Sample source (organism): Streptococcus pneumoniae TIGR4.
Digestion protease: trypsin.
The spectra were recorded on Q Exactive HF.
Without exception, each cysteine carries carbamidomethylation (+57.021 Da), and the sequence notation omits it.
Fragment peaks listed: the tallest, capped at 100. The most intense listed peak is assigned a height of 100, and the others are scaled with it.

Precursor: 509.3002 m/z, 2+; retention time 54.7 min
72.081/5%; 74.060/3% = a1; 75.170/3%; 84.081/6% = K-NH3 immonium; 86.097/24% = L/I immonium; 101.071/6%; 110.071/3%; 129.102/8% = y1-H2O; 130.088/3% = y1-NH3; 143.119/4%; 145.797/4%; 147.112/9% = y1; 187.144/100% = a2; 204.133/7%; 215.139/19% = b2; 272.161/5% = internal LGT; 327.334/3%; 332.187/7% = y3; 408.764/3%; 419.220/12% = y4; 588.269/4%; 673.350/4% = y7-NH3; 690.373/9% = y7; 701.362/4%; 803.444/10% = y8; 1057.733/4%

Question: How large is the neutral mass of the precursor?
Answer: M = (m/z − 1.00728) × 2 = 1016.586 Da.

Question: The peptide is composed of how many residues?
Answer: 10 residues long.

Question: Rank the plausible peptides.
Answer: TILGTISNAK (0.99)

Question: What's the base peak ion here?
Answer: The peak at m/z 187.144 is assigned to a2, which represents the first 2 residues (TI), charge 1+, minus CO.

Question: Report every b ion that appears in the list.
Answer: b2.